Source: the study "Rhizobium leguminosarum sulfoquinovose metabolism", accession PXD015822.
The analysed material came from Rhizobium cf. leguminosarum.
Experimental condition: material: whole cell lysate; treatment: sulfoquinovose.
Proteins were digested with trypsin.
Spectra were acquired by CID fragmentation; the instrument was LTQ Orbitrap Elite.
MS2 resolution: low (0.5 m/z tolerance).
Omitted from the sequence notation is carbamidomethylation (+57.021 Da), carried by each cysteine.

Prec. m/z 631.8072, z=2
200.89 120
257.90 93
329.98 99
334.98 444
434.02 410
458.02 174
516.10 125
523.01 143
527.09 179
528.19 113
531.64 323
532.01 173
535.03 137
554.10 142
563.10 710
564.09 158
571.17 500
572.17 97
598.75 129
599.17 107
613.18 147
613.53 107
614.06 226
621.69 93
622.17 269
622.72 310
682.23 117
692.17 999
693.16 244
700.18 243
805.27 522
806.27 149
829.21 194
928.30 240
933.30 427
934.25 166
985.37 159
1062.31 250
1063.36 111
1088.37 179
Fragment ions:
334.98	y2 +CR
434.02	y3 +V
563.10	y4 +E
692.17	y5 +E
805.27	y6 +L
933.30	y7 +Q
1062.31	y8 +E
531.64	y8 2+
200.89	b2 +SL
329.98	b3 +E
458.02	b4 +Q
571.17	b5 +L
700.18	b6 +E
829.21	b7 +E
928.30	b8 +V
1088.37	b9 +C
554.10	b5-NH3
682.23	b6-H2O
622.72	p-H2O 2+
564.09	y4 13C
572.17	b5 13C
693.16	y5 13C
806.27	y6 13C
934.25	y7 13C
1063.36	y8 13C
Best candidate: SLEQLEEVCR
Conf.: 99%
PTMs: only the fixed ones | Calculated mass: 1261.5973 Da | Precursor error: +2.1 ppm | Protein: ParB/RepB/Spo0J family partition protein (HLI17_05205, A0A7Y2R202)